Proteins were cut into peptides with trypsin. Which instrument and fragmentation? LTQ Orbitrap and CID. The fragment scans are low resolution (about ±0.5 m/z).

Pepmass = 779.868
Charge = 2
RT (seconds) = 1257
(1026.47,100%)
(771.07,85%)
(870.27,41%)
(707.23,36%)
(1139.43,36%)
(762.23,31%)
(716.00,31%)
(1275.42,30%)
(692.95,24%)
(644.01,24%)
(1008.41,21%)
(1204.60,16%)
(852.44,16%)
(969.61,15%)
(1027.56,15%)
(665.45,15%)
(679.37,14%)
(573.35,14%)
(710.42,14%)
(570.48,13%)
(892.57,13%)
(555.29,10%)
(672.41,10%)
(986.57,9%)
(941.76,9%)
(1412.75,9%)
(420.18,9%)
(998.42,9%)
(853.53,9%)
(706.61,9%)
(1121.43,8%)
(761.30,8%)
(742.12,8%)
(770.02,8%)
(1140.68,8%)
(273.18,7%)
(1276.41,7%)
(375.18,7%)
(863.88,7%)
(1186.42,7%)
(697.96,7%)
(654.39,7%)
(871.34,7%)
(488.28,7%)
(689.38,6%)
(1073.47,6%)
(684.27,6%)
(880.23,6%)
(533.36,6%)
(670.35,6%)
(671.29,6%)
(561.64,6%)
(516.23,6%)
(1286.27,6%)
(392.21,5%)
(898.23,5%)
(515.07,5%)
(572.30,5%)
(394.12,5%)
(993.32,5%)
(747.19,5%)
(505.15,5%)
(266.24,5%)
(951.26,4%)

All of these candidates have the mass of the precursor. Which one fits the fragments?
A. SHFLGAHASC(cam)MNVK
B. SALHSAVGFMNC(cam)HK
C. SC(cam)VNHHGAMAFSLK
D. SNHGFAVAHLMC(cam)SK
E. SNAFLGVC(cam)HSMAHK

E (SNAFLGVC(cam)HSMAHK).

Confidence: very high
Ion assignments: {"266.24": "y2-H2O", "273.18": "b3", "392.21": "a4", "420.18": "b4", "516.23": "b5-NH3", "533.36": "b5", "555.29": "y5-H2O", "570.48": "y10++", "572.30": "b6-H2O", "573.35": "y5 or b6-NH3", "644.01": "y11++", "672.41": "b7-NH3", "679.37": "y12++", "689.38": "b7", "707.23": "b13++", "710.42": "y6", "771.07": "p-H2O++", "852.44": "y7-H2O", "853.53": "y7-H2O 13C", "870.27": "y7", "871.34": "y7 13C", "969.61": "y8", "986.57": "b9", "1008.41": "y9-H2O", "1026.47": "y9", "1027.56": "y9 13C", "1073.47": "b10", "1139.43": "y10", "1204.60": "b11", "1275.42": "b12", "1276.41": "b12 13C", "1412.75": "b13"}